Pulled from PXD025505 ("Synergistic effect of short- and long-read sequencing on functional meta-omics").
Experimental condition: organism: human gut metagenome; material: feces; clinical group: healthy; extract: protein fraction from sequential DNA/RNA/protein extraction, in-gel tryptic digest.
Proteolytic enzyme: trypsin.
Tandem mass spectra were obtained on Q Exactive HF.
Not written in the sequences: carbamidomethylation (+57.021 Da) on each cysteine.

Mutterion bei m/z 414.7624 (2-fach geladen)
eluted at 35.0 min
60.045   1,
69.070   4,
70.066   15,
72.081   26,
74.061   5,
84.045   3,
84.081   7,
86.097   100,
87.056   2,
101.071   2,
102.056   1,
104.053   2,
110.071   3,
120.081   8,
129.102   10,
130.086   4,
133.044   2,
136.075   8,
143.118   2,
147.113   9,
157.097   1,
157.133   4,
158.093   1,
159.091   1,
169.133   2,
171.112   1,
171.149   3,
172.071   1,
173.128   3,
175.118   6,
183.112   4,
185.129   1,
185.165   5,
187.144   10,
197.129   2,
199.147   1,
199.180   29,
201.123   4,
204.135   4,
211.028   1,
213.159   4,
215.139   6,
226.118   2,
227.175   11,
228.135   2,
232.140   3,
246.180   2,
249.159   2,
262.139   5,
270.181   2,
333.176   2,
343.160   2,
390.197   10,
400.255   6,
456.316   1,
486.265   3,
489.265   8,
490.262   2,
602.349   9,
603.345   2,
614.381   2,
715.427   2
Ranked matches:
1. IIIVGADK	confident
Modifications: none; Theoretical neutral mass: 827.5117 Da; Error: -1.7 ppm; Matched intensity: 64%; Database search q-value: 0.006; Neutral mass: 827.510 Da; Residues whose order the peaks leave open: none
Fragment assignments:
- y(1), 147.113
- y(2), 262.139
- y(3), 333.176
- y(4), 390.197
- y(5), 489.265
- y(6), 602.349
- y(7), 715.427
- b(2), 227.175
- y(1)-H2O, 129.102
- y(1)-NH3, 130.086
- a(2), 199.180
- internal-VG, 157.097
- internal-IV-CO, 185.165
- internal-IV, 213.159
- internal-VGA, 228.135
- internal-IVG, 270.181
- internal-VGAD, 343.160
- immonium V, 72.081
- immonium K-NH3, 84.081
- immonium L/I, 86.097